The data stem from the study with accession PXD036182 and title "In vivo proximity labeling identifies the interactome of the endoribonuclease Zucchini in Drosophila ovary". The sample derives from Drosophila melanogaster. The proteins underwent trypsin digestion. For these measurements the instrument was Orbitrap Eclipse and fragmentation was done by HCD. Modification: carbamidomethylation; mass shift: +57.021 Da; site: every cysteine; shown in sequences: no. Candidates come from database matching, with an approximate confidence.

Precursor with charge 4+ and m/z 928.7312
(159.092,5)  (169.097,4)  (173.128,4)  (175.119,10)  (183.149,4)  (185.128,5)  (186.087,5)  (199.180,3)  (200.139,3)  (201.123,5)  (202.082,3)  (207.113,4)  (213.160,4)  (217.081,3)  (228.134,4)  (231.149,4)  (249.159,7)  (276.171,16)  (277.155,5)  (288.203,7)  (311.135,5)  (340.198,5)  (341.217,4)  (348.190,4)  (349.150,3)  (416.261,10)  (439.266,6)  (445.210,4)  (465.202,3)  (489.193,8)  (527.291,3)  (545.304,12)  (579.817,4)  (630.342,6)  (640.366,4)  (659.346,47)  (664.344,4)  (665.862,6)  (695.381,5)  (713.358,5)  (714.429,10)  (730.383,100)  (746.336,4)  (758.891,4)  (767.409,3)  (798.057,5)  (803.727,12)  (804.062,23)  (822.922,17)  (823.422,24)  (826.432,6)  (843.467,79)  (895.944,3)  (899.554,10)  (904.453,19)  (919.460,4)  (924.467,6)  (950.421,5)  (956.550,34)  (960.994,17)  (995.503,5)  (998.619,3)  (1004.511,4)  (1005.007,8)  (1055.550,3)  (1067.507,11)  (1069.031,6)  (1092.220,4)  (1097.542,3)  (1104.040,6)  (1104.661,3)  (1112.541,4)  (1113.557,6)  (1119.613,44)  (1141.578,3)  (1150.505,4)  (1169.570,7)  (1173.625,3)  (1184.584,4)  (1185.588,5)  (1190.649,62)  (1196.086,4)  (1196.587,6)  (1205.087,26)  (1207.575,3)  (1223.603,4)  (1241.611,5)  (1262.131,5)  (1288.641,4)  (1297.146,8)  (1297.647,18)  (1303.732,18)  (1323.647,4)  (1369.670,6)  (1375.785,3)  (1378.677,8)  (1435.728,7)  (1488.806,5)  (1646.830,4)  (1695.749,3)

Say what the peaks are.
y1 175.12, y2 288.20, y3 416.26, y4 545.30, y5 659.35, y6 730.38, y7 843.47, y8 956.55, y9 1119.61, y10 1190.65, y11 1303.73, y13 1488.81, b2 276.17, b7 714.43, b11(2+) 579.82, b12(2+) 630.34, b13(2+) 665.86, b15(2+) 758.89, b16(2+) 822.92, b17(2+) 904.45, b18(2+) 960.99, b19(2+) 1004.51, b20(2+) 1069.03, b21(2+) 1112.54, b22(2+) 1169.57, b23(2+) 1205.09, b23(3+) 803.73, b25(2+) 1297.15, b26(2+) 1378.68, b26(3+) 919.46, y4-H2O 527.29, y6-NH3 713.36, y7-NH3 826.43, y10-NH3 1173.63, b4-NH3(2+) 207.11, b17-NH3(2+) 895.94, b19-H2O(2+) 995.50, b21-NH3(2+) 1104.04, b23-H2O(2+) 1196.09, b25-NH3(2+) 1288.64, b26-H2O(2+) 1369.67, parent-NH3(4+) 924.47, internal PA 169.10, internal LS-CO 173.13, internal AI 185.13, internal GQ 186.09, internal LS 201.12, internal SN 202.08, internal SE 217.08, internal YL-CO 249.16, internal YL 277.16, internal PGGK 340.20, internal IAY 348.19, internal GQY 349.15, internal PGGKV 439.27, internal PAFE 445.21, b23(3+) iso1 804.06, b16(2+) iso1 823.42, b19(2+) iso1 1005.01, b23-H2O(2+) iso1 1196.59, b25(2+) iso1 1297.65

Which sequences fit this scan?
KFPGGKVPAFETAEGQYLSESNAIAYLLANEQLR
Certainty: 0.99

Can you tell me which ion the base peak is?
The annotation at m/z 730.383 is y6, which stands for the last 6 residues (ANEQLR), charge 1+.

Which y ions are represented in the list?
y1, y2, y3, y4, y5, y6, y7, y8, y9, y10, y11 and y13.

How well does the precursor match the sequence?
We calculate m/z 928.7309, so the error is +0.3 ppm.